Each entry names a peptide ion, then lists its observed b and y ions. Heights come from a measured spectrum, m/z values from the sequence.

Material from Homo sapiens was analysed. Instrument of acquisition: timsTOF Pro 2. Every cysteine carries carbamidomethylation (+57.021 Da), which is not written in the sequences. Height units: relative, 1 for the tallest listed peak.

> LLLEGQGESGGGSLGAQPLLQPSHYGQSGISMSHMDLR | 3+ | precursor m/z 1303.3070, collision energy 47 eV
227.175 0.47 "b(2)+"
340.259 0.50 "b(3)+"
469.302 0.47 "b(4)+"
654.382 0.31 "b(6)+"
709.829 0.72 "y(13)++"
711.404 0.47 "b(7)+"
758.361 0.23 "y(6)+"
840.446 0.23 "b(8)+"
951.933 0.46 "y(17)++"
1015.962 0.29 "y(18)++"
1072.504 0.32 "y(19)++"
1177.573 0.12 "y(21)++"
1233.571 0.57 "y(11)+"
1245.635 0.25 "b(25)++"
1305.631 0.74 "y(24)++"
1361.630 0.08 "y(12)+"
1362.173 0.40 "y(25)++"
1462.711 1.00 "y(28)++"
1581.715 0.31 "y(14)+"

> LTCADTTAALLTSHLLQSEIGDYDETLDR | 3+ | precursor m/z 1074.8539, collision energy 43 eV
834.366 0.65 "b(8)+"
841.943 0.75 "b(16)++"
905.972 0.74 "b(17)++"
911.411 0.70 "y(7)+"
949.488 0.66 "b(18)++"
952.455 0.90 "y(16)++"
1014.009 0.77 "b(19)++"
1070.551 1.00 "b(20)++"
1083.459 0.47 "y(9)+"
1195.098 0.65 "y(21)++"
1389.177 0.41 "y(25)++"
1412.618 0.84 "y(12)+"

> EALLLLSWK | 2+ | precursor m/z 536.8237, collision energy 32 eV
314.171 0.45 "b(3)+"
333.192 0.55 "y(2)+"
420.224 0.31 "y(3)+"
533.308 0.51 "y(4)+"
646.392 1.00 "y(5)+"
759.476 0.35 "y(6)+"
872.560 0.32 "y(7)+"
943.598 0.28 "y(8)+"

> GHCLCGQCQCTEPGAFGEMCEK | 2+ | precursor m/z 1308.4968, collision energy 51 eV
567.227 0.19 "y(4)+"
753.291 0.66 "y(6)+"
1125.470 1.00 "y(10)+"
1491.523 0.32 "b(12)+"
1645.597 0.08 "b(14)+"

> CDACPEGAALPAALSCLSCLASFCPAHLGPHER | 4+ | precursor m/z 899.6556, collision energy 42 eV
276.065 0.97 "b(2)+"
507.133 1.00 "b(4)+"
507.267 0.74 "y(9)++"
538.273 0.54 "y(4)+"
587.283 0.61 "y(10)++"
595.295 0.87 "y(5)+"
604.185 0.49 "b(5)+"
704.333 0.91 "y(12)++"
708.379 0.62 "y(6)+"
733.228 0.41 "b(6)+"
790.249 0.22 "b(7)+"
876.409 0.48 "y(15)++"
919.925 0.53 "y(16)++"
932.324 0.58 "b(9)+"
1013.528 0.56 "y(9)+"
1045.408 0.53 "b(10)+"
1099.998 0.46 "y(19)++"
1276.104 0.73 "y(23)++"

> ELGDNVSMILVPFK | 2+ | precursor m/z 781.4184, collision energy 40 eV
391.234 0.75 "y(3)+"
490.302 0.48 "y(4)+"
529.225 0.61 "b(5)+"
628.294 0.45 "b(6)+"
716.471 0.78 "y(6)+"
846.366 0.52 "b(8)+"
847.511 0.39 "y(7)+"
934.543 1.00 "y(8)+"
1033.611 0.41 "y(9)+"
1147.654 0.39 "y(10)+"
1319.703 0.62 "y(12)+"

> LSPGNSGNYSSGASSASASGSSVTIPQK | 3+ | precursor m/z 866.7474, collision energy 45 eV
372.224 0.59 "y(3)+"
485.308 0.67 "y(4)+"
586.356 0.67 "y(5)+"
685.424 0.71 "y(6)+"
727.337 0.64 "b(8)+"
772.456 0.60 "y(7)+"
890.400 0.76 "b(9)+"
916.510 0.40 "y(9)+"
977.432 0.81 "b(10)+"
1003.542 0.33 "y(10)+"
1064.464 1.00 "b(11)+"
1074.579 0.88 "y(11)+"
1121.486 0.51 "b(12)+"
1122.522 0.74 "y(24)++"
1192.523 0.58 "b(13)+"
1232.648 0.44 "y(13)+"
1319.680 0.43 "y(14)+"

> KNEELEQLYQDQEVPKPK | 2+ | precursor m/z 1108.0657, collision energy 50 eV
469.313 1.00 "y(4)+"
501.230 0.79 "b(4)+"
568.382 0.98 "y(5)+"
614.314 0.75 "b(5)+"
743.357 0.78 "b(6)+"
825.483 0.71 "y(7)+"
940.510 0.56 "y(8)+"
1068.568 0.46 "y(9)+"
1147.563 0.60 "b(9)+"
1344.716 0.46 "y(11)+"
1390.649 0.54 "b(11)+"
1472.774 0.84 "y(12)+"